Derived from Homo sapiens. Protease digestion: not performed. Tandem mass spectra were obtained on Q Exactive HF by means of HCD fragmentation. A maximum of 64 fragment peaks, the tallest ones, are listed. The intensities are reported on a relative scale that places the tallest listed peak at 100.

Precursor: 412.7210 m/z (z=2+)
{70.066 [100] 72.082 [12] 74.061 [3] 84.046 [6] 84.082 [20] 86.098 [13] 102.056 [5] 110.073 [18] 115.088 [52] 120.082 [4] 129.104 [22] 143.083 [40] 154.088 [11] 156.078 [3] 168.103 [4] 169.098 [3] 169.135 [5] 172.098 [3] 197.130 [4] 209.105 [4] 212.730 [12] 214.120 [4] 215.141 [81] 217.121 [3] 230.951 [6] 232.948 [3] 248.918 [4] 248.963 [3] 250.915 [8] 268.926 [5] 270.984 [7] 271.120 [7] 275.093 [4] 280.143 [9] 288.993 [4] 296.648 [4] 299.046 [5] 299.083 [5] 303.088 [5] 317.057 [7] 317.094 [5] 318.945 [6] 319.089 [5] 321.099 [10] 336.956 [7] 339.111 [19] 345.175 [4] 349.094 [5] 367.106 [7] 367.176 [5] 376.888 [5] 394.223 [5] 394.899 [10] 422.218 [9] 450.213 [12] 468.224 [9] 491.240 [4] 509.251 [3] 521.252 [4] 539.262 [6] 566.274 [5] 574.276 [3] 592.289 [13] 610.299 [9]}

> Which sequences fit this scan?
AAAAHSTPV (99%)

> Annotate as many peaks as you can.
70.066 [immonium P], 72.082 [immonium V], 74.061 [immonium T], 110.073 [immonium H], 115.088 [a(2)], 143.083 [b(2)], 197.130 [y(2)-18], 209.105 [internal-AH], 214.120 [b(3)], 215.141 [y(2)], 280.143 [internal-AAH], 296.648 [b(7)-18^2+], 345.175 [b(8)-18^2+], 367.176 [internal-AAHS], 394.223 [a(5)], 422.218 [b(5)], 491.240 [b(6)-18], 509.251 [b(6)], 592.289 [b(7)-18], 610.299 [b(7)]

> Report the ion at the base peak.
The ion observed at m/z 70.066 is immonium P. It represents the immonium ion of proline.

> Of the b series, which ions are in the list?
b2, b3, b5, b6 and b7.

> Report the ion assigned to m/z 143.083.
The m/z 143.083 peak is b(2), meaning the first 2 residues (AA), charge 1+.